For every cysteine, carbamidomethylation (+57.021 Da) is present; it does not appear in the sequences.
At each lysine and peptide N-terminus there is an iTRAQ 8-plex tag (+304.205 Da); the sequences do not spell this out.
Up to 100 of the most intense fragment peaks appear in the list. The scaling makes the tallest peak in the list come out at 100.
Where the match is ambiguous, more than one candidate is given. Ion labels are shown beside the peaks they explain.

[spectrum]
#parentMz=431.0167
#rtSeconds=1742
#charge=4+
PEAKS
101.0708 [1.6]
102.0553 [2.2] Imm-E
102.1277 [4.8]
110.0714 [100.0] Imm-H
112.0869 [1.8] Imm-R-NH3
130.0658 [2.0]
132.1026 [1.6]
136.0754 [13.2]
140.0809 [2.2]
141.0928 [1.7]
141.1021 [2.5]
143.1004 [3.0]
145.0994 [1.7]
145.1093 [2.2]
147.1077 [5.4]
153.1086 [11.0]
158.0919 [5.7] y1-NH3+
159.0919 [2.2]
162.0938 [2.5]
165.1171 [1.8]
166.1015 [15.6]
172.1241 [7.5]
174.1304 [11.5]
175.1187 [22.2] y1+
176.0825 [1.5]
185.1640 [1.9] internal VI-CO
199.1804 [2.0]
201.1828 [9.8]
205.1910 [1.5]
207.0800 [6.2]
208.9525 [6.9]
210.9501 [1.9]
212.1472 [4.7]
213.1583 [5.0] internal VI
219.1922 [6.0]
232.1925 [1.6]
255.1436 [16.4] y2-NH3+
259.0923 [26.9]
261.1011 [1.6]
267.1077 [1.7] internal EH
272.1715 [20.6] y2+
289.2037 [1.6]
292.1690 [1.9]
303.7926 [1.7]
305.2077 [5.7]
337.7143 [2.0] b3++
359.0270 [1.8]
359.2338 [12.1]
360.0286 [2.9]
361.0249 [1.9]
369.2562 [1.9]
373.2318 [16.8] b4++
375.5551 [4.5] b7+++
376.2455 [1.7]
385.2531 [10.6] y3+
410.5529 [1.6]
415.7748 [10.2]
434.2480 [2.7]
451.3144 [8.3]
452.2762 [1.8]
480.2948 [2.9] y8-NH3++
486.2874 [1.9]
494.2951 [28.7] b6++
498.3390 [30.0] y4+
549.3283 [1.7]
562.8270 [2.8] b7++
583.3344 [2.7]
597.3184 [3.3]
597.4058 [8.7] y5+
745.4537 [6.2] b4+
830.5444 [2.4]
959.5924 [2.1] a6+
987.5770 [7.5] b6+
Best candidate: RVNAIEHVIIPR
Confidence in the match: near certain
Mods: only the fixed ones
Formula: C70[13C]7H133N24[15N]O19
Calculated mass: 1720.0415 Da
Precursor error: -2.2 ppm
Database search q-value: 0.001
Measured neutral mass: 1720.038 Da
Residues the ladder does not order: R1-N3, I5-E6

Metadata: Proteolysis was carried out with trypsin. Mass spectrometer: Q Exactive.